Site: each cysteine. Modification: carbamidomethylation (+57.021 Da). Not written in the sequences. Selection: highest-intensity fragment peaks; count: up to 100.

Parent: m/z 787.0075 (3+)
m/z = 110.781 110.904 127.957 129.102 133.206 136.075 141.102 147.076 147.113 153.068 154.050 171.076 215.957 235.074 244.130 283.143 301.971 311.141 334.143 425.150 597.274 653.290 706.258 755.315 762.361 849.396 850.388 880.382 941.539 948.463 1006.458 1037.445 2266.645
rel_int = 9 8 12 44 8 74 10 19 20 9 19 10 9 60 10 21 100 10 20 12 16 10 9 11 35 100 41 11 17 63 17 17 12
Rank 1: SM[Oxidation]VWSHNENYM[Oxidation]VSGDDGGTLK
Probability: 90%
PTMs: oxidation on M2 and oxidation on M11; Elemental formula: C98H147N27O37S2; Theoretical neutral mass: 2357.9893 Da; Mass error: +4.8 ppm; Intensity explained: 55%; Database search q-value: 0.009; Measured neutral mass: 2358.001 Da; Residues the ladder does not order: S1-M2, W4-M11, G14-L20
Identified fragments: y1-H2O at 129.102, immonium Y at 136.075, y1 at 147.113, b2-CH4SO at 171.076, b2 at 235.074, internal VSG at 244.130, b3 at 334.143, internal NYM[Oxidation] at 425.150, y8 at 762.361, y9 at 849.396, y10 at 948.463, b9-CH4SO at 1037.445

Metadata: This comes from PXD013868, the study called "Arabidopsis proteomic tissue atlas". The specimen is from Arabidopsis thaliana. Recorded for this sample: strain: Columbia-0; genotype: wild type. The protein sample was treated with trypsin for digestion. Peptides were fragmented with HCD and the spectra were recorded on Q Exactive HF.